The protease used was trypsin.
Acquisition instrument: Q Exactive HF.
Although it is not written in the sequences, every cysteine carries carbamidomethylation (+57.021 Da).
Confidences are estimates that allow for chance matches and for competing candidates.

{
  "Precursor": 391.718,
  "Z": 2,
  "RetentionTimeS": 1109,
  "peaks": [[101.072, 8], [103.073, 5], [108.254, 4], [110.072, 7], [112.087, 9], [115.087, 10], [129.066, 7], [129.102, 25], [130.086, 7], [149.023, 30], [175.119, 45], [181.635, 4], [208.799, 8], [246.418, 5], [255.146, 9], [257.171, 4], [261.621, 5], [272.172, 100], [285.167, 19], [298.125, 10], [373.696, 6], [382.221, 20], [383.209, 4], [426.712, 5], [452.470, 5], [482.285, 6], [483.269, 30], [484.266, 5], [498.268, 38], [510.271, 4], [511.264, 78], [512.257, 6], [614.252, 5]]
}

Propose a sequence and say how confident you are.
GARPEPR, probability 0.99

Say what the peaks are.
272.172 y2, 511.264 b5, 175.119 y1, 498.268 y4, 483.269 a5, 382.221 b4, 285.167 b3, 112.087 imm. R-NH3, 255.146 y2-NH3, 101.072 a2, 129.066 b2, 383.209 precursor-NH3++, 257.171 a3

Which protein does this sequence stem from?
Lipase maturation factor 1 (LMF1, Q96S06), residues 352 to 358.

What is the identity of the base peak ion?
The ion y2 accounts for m/z 272.172: the last 2 residues (PR), charge 1+.

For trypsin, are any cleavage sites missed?
Zero missed sites.